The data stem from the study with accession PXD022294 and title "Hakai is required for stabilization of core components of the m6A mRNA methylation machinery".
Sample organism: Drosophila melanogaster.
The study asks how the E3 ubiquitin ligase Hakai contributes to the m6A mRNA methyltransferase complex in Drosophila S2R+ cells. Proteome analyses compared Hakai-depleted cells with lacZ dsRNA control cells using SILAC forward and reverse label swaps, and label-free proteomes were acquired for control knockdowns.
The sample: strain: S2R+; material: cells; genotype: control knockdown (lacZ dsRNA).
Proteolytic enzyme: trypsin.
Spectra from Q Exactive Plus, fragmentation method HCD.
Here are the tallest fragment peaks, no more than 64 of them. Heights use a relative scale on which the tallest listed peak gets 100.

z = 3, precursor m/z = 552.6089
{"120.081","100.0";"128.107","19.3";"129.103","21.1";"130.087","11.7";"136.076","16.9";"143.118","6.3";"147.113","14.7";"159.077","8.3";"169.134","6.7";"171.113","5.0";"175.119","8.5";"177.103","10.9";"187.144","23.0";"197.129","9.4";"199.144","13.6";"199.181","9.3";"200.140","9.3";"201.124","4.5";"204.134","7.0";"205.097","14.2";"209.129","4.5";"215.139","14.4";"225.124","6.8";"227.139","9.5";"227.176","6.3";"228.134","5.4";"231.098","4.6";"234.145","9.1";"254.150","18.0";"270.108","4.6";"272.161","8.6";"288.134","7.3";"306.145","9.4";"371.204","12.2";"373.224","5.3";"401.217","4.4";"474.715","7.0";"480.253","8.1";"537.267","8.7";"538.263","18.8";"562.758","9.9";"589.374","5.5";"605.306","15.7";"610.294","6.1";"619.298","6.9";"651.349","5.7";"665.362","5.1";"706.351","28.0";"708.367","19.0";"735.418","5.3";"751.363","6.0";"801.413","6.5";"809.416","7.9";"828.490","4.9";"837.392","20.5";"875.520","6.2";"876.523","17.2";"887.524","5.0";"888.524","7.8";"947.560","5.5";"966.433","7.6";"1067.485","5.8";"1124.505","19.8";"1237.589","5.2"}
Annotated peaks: 147.11 is y(1) +K | 234.15 is y(2) +S | 371.20 is y(3) +H | 605.31 is y(5) +SF | 706.35 is y(6) +T | 837.39 is y(7) +M | 966.43 is y(8) +E | 1067.49 is y(9) +T | 1124.51 is y(10) +G | 562.76 is y(10)^2 | 1237.59 is y(11) +L | 619.30 is y(11)^2 | 205.10 is b(2) +FG | 306.15 is b(3) +T | 129.10 is y(1)-18 | 130.09 is y(1)-17 | 474.72 is y(8)-18^2 | 610.29 is y(11)-18^2 | 288.13 is b(3)-18 | 401.22 is b(4)-18 | 801.41 is b(8)-18 | 177.10 is a(2) | 143.12 is int(LG-28) | 159.08 is int(GT) | 171.11 is int(LG) | 187.14 is int(TL-28) | 197.13 is int(TL-18) | 199.18 is int(LL-28) | 215.14 is int(TL) | 227.18 is int(LL) | 231.10 is int(TE) | 254.15 is int(GTL-18) | 272.16 is int(GTL) | 120.08 is Imm-F
Peptide call: FGTLLGTEMTSFHSK - very strong
Mods: none
Theoretical neutral mass: 1654.8025 Da
Bond coverage: 12 of 14
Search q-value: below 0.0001
Species: Drosophila melanogaster
Residues whose order the peaks leave open: F1-G2, S11-F12